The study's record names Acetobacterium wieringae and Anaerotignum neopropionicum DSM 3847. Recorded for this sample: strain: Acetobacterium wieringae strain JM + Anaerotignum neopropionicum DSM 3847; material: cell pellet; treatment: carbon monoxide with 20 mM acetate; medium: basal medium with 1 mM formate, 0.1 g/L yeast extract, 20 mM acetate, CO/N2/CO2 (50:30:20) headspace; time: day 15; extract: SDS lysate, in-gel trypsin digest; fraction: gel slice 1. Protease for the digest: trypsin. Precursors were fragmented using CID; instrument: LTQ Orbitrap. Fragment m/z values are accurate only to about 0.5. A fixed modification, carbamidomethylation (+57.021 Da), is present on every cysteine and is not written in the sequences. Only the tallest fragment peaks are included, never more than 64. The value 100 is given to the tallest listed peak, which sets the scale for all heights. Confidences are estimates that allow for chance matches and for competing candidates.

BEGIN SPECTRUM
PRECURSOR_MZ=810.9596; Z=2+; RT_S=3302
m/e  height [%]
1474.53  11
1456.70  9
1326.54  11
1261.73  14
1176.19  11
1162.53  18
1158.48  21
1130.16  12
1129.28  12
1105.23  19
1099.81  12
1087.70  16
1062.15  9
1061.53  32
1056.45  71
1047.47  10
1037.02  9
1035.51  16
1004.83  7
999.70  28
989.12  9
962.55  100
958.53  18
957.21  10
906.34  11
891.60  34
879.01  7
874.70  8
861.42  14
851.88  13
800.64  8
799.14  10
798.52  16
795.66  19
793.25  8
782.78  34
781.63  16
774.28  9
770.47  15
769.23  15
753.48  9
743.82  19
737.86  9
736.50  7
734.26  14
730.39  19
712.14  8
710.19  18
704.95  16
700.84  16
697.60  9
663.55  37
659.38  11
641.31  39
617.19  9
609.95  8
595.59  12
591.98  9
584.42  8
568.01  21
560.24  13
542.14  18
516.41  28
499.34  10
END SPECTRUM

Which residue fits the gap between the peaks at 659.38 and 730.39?
The spacing comes out at 71.01. That corresponds to alanine (A), residue mass 71.04.

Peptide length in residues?
15 residues long.

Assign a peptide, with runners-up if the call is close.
{"IVM(ox)VTVADIFANALK": "very strong"}

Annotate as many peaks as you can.
499.34 (y5-NH3), 516.41 (y5), 560.24 (b5), 641.31 (b6-H2O), 659.38 (b6), 663.55 (y6), 704.95 (y13^2+), 730.39 (b7), 891.60 (y8), 958.53 (b9), 962.55 (y9), 1061.53 (y10), 1087.70 (b10-H2O), 1162.53 (y11), 1261.73 (y12), 1456.70 (b14-H2O)

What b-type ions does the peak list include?
b5, b6, b7 and b9.

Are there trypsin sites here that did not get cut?
None were missed.

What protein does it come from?
Ribose-phosphate pyrophosphokinase (prs_2, A0A136WBG1, Anaerotignum neopropionicum), residues 292 to 306.

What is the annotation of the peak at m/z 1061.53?
m/z 1061.53, ion y10, the last 10 residues (VADIFANALK), charge 1+.